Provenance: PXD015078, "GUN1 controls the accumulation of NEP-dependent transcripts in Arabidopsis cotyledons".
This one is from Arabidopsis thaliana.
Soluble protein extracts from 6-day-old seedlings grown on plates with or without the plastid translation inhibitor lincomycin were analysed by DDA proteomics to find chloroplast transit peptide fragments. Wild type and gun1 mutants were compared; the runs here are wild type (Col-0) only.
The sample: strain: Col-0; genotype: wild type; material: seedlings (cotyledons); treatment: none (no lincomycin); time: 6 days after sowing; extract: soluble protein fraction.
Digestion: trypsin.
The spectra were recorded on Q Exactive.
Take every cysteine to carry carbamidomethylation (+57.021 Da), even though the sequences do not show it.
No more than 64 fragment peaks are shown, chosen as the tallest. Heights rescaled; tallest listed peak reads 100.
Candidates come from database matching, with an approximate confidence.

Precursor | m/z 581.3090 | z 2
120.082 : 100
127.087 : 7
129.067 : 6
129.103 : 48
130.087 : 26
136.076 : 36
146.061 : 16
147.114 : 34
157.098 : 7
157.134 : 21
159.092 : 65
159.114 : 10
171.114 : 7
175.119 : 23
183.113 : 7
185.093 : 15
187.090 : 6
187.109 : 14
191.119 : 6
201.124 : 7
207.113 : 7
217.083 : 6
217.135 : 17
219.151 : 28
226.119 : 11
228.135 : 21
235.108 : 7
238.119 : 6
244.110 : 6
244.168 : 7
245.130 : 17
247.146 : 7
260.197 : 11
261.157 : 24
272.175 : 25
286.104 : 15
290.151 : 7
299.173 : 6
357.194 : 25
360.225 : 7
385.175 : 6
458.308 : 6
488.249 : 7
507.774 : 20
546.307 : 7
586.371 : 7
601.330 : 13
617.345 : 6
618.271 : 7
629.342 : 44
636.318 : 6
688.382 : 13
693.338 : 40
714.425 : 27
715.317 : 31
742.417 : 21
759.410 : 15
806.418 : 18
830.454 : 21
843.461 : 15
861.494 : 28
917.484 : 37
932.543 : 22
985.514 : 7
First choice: FPSAAAAWVNK [0.99]
PTMs: none; Chemical formula: C55H80N14O14; Explained intensity: 42%; Bonds covered: 10 of 10; Precursor neutral mass: 1160.603 Da; Order not shown by the fragments: none
Annotation: [(147.114, "y1+"), (261.157, "y2+"), (360.225, "y3+"), (546.307, "y4+"), (617.345, "y5+"), (688.382, "y6+"), (759.410, "y7+"), (830.454, "y8+"), (917.484, "y9+"), (507.774, "y10++"), (245.130, "b2+"), (129.103, "y1-H2O+"), (130.087, "y1-NH3+"), (217.135, "a2+"), (357.194, "int. AWV"), (120.082, "immonium F"), (159.092, "immonium W")]